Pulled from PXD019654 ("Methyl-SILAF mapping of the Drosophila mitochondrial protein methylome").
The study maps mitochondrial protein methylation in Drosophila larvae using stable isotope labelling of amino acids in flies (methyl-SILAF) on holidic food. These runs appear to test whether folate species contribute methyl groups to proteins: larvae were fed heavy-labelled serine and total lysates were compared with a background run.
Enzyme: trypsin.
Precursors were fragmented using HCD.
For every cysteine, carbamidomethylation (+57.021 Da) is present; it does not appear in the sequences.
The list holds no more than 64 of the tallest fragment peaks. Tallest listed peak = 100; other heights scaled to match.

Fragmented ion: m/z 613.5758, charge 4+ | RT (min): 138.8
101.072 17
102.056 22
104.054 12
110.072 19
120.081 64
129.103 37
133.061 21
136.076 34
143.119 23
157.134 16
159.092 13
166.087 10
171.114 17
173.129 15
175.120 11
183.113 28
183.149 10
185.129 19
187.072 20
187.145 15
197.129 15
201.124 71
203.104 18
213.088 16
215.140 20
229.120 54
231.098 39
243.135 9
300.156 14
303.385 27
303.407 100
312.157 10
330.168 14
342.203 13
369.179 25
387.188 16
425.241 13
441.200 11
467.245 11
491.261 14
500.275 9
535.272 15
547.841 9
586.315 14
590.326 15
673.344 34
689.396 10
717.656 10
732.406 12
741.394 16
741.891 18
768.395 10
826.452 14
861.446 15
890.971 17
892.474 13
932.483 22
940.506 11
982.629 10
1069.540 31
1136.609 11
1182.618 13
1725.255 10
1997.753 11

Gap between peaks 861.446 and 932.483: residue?
Taking the difference yields 71.037, in agreement with alanine (A), residue mass 71.037.

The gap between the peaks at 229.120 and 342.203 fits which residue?
Subtraction gives 113.083, which matches the residue mass of leucine or isoleucine (L/I) (113.084).

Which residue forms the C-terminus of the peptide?
Lysine (K)

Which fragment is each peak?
{"101.072": "immonium Q", "102.056": "immonium E", "110.072": "immonium H", "129.103": "y1-H2O", "201.124": "a2", "229.120": "b2", "300.156": "int. EGL", "312.157": "int. DLT-H2O", "330.168": "int. DLT", "342.203": "b3", "425.241": "b4-H2O", "535.272": "y9++", "732.406": "y6", "741.394": "y13++", "741.891": "y13++ isotope", "826.452": "y15++", "861.446": "y7", "890.971": "y16++", "932.483": "y8", "940.506": "y17++", "1069.540": "y9", "1182.618": "y10"}

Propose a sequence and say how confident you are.
LDLTEVEGLADLIHAETEAQRK
Assignment confidence: 99%
Lower-ranked matches: nothing close

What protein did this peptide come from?
RE57978p (Dmel\CG18528, Q9VC87), residues 143 to 164.

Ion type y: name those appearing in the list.
y6, y7, y8, y9, y10, y13, y15, y16 and y17.

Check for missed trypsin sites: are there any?
Count: 1. Location: after R21.

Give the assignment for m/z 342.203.
m/z 342.203, ion b3, the first 3 residues (LDL), charge 1+.